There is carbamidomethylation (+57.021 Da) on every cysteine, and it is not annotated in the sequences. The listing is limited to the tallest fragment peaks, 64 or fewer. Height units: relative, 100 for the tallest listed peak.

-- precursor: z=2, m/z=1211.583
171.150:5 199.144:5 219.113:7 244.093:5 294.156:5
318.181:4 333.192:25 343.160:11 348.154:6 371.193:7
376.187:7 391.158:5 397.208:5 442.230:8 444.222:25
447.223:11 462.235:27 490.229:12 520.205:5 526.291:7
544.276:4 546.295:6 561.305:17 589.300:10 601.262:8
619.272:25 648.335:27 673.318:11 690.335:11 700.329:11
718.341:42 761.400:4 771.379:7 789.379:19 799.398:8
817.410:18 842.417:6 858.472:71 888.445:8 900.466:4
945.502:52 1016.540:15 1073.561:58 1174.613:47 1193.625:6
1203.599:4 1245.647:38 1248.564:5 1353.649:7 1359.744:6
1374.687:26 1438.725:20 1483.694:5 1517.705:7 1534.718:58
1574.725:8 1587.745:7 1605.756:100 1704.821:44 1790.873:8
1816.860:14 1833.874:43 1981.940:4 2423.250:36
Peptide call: VVGDAFEVACEATGASPLSVEWK
Posterior probability: 99%
Mods: only the fixed ones; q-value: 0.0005; Organism: Nematostella vectensis; Stretches of unproven order: G3-D4, P17-L18, W22-K23
Annotated peaks: [(1605.756, "y15"), (858.472, "y7"), (1534.718, "y14"), (1073.561, "y10"), (945.502, "y8"), (1174.613, "y11"), (1704.821, "y16"), (1833.874, "y17"), (718.341, "b7"), (1245.647, "y12"), (462.235, "y3"), (648.335, "y5"), (1374.687, "y13"), (333.192, "y2"), (444.222, "y3-H2O"), (817.410, "b8"), (561.305, "y4"), (1016.540, "y9"), (343.160, "internal-VGDA"), (700.329, "b7-H2O"), (447.223, "internal-AFEV"), (589.300, "b6"), (888.445, "b9"), (442.230, "b5"), (799.398, "b8-H2O"), (1517.705, "y14-NH3"), (376.187, "internal-FEV"), (371.193, "b4"), (219.113, "internal-AF"), (1587.745, "y15-H2O"), (526.291, "internal-PLSVE"), (348.154, "internal-AFE"), (171.150, "a2"), (199.144, "b2"), (391.158, "internal-GDAF"), (1248.564, "b12"), (244.093, "internal-GDA"), (544.276, "y4-NH3")]

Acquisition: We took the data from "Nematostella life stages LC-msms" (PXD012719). The origin of the sample is Nematostella vectensis. Peptides were produced with trypsin as the protease. The experiment used Q Exactive as its mass spectrometer. Fragments with a clear isotope pattern were recalculated as singly charged ions.